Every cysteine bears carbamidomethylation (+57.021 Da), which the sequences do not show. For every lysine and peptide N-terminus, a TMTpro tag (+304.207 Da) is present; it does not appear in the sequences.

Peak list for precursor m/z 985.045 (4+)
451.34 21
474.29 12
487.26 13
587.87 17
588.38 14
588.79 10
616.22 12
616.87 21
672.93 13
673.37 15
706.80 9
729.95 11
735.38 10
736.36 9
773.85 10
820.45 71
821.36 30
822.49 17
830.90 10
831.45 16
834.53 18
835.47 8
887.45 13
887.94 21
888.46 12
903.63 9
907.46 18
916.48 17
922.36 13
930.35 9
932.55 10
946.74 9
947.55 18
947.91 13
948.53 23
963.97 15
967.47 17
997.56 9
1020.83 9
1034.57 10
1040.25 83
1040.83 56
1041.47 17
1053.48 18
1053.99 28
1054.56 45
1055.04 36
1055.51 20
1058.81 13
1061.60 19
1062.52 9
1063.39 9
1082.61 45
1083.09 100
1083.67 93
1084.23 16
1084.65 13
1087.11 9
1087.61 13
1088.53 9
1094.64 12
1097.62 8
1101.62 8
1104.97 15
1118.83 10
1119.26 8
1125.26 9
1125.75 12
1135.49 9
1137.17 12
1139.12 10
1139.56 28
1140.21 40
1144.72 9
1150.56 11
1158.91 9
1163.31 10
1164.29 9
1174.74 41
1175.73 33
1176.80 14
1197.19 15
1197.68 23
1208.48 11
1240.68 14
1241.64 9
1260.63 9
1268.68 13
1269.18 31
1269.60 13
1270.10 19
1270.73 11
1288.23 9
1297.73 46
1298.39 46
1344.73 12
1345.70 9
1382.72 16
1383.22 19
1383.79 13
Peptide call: TITDVINIGIGGSDLGPLMVTEALKPYSSGGPR (90%)
Formula: C162[13C]14H292N40[15N]4O54S
Theoretical neutral mass: 3936.1527 Da
Protein: Glucose-6-phosphate isomerase (GPI, P06744)
Observed mass: 3936.151 Da
Stretches of unproven order: T1-D4, G9-G11, G12-D14, P17-K25, P26-R33
Annotated peaks:
820.45 → y8
1054.56 → y17++
1082.61 → y18++
1174.74 → b8
1175.73 → b8 13C
821.36 → y8 13C
1061.60 → b7
947.55 → b6
834.53 → b5
1268.68 → y22++
1344.73 → b10 or y24-H2O++
1139.12 → y19++
735.38 → b4
1062.52 → b7 13C
835.47 → b5 13C

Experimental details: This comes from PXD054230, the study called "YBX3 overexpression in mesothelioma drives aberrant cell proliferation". This sample is of Homo sapiens origin. Conditions of this sample: material: cultured cells; mixed conditions: mesothelioma patient-derived cell lines 7T, 8T, 13T and healthy primary control cells. Protease for the digest: trypsin. Fragmentation was carried out by CID, with Orbitrap Fusion Lumos as the instrument. MS2 resolution: low (0.5 m/z tolerance).